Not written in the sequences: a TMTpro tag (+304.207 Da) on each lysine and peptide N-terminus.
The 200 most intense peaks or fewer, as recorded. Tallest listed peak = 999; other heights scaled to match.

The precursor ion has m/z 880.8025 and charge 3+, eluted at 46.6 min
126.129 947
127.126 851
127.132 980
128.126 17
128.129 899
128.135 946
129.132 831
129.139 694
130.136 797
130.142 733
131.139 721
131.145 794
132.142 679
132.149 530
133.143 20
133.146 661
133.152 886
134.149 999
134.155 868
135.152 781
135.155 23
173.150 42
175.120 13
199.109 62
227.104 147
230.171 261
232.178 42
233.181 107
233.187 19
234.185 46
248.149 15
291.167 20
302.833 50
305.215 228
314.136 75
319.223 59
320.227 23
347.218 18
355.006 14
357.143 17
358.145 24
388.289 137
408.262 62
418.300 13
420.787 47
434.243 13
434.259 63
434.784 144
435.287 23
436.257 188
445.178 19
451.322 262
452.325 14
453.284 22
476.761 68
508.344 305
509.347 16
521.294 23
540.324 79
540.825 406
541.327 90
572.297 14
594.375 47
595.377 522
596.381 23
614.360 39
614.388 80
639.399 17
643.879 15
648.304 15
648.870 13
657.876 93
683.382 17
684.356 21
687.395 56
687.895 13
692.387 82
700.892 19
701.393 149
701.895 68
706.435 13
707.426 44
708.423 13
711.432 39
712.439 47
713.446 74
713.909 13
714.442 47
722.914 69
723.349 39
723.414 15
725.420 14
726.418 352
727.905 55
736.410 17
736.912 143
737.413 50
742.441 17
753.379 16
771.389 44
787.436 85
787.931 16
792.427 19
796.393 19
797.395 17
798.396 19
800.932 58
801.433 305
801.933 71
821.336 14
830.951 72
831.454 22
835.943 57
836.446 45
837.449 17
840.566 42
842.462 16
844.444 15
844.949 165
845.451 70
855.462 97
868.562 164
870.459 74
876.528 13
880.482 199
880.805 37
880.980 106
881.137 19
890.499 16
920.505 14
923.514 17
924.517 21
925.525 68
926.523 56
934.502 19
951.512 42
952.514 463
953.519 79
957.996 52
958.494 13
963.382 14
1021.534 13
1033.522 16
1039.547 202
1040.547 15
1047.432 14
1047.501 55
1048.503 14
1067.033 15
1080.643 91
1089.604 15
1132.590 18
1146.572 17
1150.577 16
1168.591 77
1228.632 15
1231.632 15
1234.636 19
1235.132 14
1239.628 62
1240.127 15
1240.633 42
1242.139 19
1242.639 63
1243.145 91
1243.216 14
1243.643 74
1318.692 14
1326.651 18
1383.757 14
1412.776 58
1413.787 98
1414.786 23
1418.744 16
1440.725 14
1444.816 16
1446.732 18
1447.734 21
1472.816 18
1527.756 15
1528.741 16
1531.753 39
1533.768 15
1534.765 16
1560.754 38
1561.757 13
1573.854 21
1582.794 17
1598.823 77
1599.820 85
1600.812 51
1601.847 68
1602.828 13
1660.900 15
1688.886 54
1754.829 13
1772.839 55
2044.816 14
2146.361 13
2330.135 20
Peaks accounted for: [(451.322, "y1"), (508.344, "y2"), (595.377, "y3"), (726.418, "y4"), (855.462, "y5"), (952.514, "y6"), (476.761, "y6++"), (1039.547, "y7"), (1168.591, "y8"), (1239.628, "y9"), (1326.651, "y10"), (1560.754, "y12"), (1772.839, "y14"), (436.257, "b1"), (868.562, "b2"), (434.784, "b2++"), (1080.643, "b4"), (540.825, "b4++"), (614.360, "b5++"), (657.876, "b6++"), (701.393, "b7++"), (1472.816, "b8"), (736.912, "b8++"), (1601.847, "b9"), (801.433, "b9++"), (1688.886, "b10"), (844.949, "b10++"), (957.996, "b12++"), (1067.033, "b14++"), (934.502, "y6-H2O"), (1021.534, "y7-H2O"), (1150.577, "y8-H2O"), (1754.829, "y14-H2O"), (648.870, "b6-H2O++"), (1383.757, "b7-H2O"), (692.387, "b7-H2O++"), (727.905, "b8-H2O++"), (792.427, "b9-H2O++"), (835.943, "b10-H2O++"), (408.262, "a1"), (840.566, "a2"), (1444.816, "a8"), (1573.854, "a9"), (1660.900, "a10"), (880.805, "prec+++"), (199.109, "internal-PE-CO"), (227.104, "internal-PE"), (314.136, "internal-ESP"), (358.145, "internal-PEM"), (445.178, "internal-SPEM"), (305.215, "cleaved tag"), (126.129, "tag reporter"), (127.126, "tag reporter"), (127.132, "tag reporter"), (128.126, "tag reporter"), (128.129, "tag reporter"), (128.135, "tag reporter"), (129.132, "tag reporter"), (129.139, "tag reporter"), (130.136, "tag reporter"), (130.142, "tag reporter"), (131.139, "tag reporter"), (131.145, "tag reporter"), (132.142, "tag reporter"), (132.149, "tag reporter"), (133.143, "tag reporter"), (133.146, "tag reporter"), (133.152, "tag reporter"), (134.149, "tag reporter"), (134.155, "tag reporter"), (135.152, "tag reporter"), (135.155, "tag reporter"), (435.287, "b2++ 13C"), (452.325, "y1 13C"), (509.347, "y2 13C"), (541.327, "b4++ 13C"), (596.381, "y3 13C"), (701.895, "b7++ 13C"), (737.413, "b8++ 13C"), (801.933, "b9++ 13C"), (836.446, "b10-H2O++ 13C"), (845.451, "b10++ 13C"), (881.137, "prec+++ 13C"), (953.519, "y6 13C"), (958.494, "b12++ 13C"), (1040.547, "y7 13C"), (1240.633, "y9 13C"), (1561.757, "y12 13C")]
Leading candidate: MKPDFSSAESPEMSGK
Conf.: 0.99
Other candidates: n/a
Modifications: only the fixed ones; Chemical formula: C96[13C]21H189N21[15N]6O36S2; Calculated mass: 2639.3757 Da; Error: +3.8 ppm; Share of listed intensity explained: 84%; Source protein: Dehydrogenase/reductase SDR family member 1 (Dhrs1, Q99L04); Location: 219-234; Observed mass: 2639.386 Da; Residues the ladder does not order: P3-D4

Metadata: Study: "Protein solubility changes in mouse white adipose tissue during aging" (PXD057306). This one is from Mus musculus. The study examines how protein solubility (the insoluble proteome) changes in mouse white adipose tissue with aging. Soluble and insoluble tissue fractions were labeled with 18-plex TMT, pooled into one mix, and analyzed as a series of basic pH reverse phase fractions. Sample details: run type: fraction series; material: white adipose tissue; fraction: basic pH reverse phase fraction 34. Cleaved with trypsin. The peptide ions were fragmented by HCD; the mass spectrometer was Q Exactive HF.